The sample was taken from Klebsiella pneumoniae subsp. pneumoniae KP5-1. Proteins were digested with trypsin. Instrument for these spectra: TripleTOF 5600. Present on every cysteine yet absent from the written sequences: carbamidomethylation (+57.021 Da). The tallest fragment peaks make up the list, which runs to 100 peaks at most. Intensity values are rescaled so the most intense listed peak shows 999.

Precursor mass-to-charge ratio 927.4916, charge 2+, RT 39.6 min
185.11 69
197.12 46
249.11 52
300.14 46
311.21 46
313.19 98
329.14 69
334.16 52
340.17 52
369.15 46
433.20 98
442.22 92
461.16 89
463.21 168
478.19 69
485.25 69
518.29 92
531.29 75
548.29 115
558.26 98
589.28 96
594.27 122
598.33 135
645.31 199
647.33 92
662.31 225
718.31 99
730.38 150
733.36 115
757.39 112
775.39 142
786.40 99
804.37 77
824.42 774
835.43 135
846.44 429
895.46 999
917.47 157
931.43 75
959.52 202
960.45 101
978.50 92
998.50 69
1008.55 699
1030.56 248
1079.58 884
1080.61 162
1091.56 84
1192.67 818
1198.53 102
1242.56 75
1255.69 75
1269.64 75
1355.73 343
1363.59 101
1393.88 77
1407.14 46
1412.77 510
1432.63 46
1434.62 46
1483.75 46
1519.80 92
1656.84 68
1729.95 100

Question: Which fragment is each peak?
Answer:
* 485.25 = y3 +YFR
* 598.33 = y4 +L
* 824.42 = y6 +PE
* 895.46 = y7 +A
* 1008.55 = y8 +I
* 1079.58 = y9 +A
* 1192.67 = y10 +L
* 1355.73 = y11 +Y
* 1412.77 = y12 +G
* 835.43 = y14(2+) +QE
* 313.19 = b3 +LAQ
* 442.22 = b4 +E
* 662.31 = b6 +GY
* 775.39 = b7 +L
* 846.44 = b8 +A
* 959.52 = b9 +I
* 1030.56 = b10 +A
* 531.29 = y9-18(2+)
* 757.39 = b7-18
* 329.14 = internal AQE
* 478.19 = internal QEGY

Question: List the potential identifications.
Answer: LAQEGYLAIAPELYFR 99%